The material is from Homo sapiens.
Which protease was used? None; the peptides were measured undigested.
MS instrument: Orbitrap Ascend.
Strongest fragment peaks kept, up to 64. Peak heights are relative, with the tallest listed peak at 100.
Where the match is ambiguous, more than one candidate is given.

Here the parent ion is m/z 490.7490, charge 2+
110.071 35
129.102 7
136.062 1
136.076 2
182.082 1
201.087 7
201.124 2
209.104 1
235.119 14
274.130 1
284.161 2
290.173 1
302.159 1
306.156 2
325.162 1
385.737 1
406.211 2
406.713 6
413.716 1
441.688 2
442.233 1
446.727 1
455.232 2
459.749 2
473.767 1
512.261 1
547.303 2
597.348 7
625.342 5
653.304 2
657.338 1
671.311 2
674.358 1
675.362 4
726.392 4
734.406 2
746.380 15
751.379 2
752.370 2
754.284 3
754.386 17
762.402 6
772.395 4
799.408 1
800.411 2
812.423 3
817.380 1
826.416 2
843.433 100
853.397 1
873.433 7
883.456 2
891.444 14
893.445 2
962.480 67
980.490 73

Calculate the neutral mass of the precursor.
979.483 Da, found by subtracting 1.00728 from the m/z and multiplying the difference by 2.

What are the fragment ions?
843.433 is y8 | 980.490 is prec | 110.071 is immonium H | 746.380 is y7 | 235.119 is b2 | 891.444 is b8 | 873.433 is b8-H2O | 201.087 is y2-H2O | 762.402 is b7 | 625.342 is PGRNSI internal | 734.406 is a7 | 201.124 is SI internal | 274.130 is b3-H2O | 325.162 is b6++ | 512.261 is PGRNS internal

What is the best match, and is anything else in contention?
HPGRNSIEA
Conf.: very high
Lower-ranked matches: -

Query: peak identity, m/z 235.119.
m/z 235.119 corresponds to b2, i.e. the first 2 residues (HP), charge 1+.

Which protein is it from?
Periplakin (PPL, O60437), residues 285 to 293.

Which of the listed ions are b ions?
b2, b6, b7 and b8.

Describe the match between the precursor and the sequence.
Referenced to the computed m/z of 490.7490, the error is -0.1 ppm.